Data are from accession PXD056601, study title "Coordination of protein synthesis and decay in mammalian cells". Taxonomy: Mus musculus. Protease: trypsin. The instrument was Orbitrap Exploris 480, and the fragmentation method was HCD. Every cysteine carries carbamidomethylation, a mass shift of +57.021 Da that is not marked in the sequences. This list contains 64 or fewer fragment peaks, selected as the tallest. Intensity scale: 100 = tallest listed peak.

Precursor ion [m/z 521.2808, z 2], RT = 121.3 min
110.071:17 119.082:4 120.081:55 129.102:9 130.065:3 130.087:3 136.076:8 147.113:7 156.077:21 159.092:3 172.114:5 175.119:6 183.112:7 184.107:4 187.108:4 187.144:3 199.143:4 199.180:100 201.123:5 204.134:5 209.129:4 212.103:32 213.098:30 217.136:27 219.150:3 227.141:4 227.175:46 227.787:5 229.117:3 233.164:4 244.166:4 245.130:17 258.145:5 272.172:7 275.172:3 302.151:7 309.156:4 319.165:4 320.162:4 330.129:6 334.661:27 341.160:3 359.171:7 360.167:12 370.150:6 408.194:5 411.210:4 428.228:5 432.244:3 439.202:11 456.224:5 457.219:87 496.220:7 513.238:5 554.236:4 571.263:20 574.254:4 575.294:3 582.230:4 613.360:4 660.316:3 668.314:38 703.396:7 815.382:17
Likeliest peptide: LIFPNPFGH
Confidence in the match: 0.99
Formula: C52H72N12O11
Bonds covered: 7 of 8
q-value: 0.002
Protein's organism: Mus musculus
Measured neutral mass: 1040.547 Da
Cleavage: one end was not made by the enzyme
Order not shown by the fragments: none
Assignments: 110.07 imm(H) | 120.08 imm(F) | 156.08 y1 | 184.11 int PN-CO | 199.18 a2 | 212.10 int PN | 213.10 y2 | 217.14 int FP-CO | 227.18 b2 | 245.13 int FP | 302.15 int PFG | 309.16 int PNP | 334.66 y6++ | 359.17 int FPN | 360.17 y3 | 408.19 y7++ | 456.22 y8-NH3++ | 457.22 y4 | 554.24 y5-NH3 | 571.26 y5 | 668.31 y6 | 815.38 y7